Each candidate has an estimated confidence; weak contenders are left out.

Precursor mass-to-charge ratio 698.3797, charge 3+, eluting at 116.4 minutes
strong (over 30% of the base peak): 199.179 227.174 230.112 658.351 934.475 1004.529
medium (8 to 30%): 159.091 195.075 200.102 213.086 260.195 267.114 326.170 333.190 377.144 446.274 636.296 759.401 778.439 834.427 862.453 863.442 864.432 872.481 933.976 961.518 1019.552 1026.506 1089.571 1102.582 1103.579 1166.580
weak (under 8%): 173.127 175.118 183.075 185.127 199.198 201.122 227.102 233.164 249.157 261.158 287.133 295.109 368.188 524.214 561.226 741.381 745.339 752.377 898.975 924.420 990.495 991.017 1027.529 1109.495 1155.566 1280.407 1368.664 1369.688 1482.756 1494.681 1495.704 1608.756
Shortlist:
#1 IIAQSVLDVQPEGNYAIIK with a sodium ion in place of a proton (+21.982 Da) (unlocalised) (highly likely, 90%)
Precursor neutral mass: 2092.117 Da
Ions assigned:
260.195 y2
778.439 y7
1004.529 y9
1368.664 y12
741.381 y13^2+
834.427 y15^2+
933.976 y17^2+
227.174 b2
862.453 b8
961.518 b9
1089.571 b10
199.179 a2
287.133 int(AQS)
561.226 int(PEGNY)
934.475 y17^2+ isotope

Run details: The digestion used trypsin. Instrument: Q Exactive.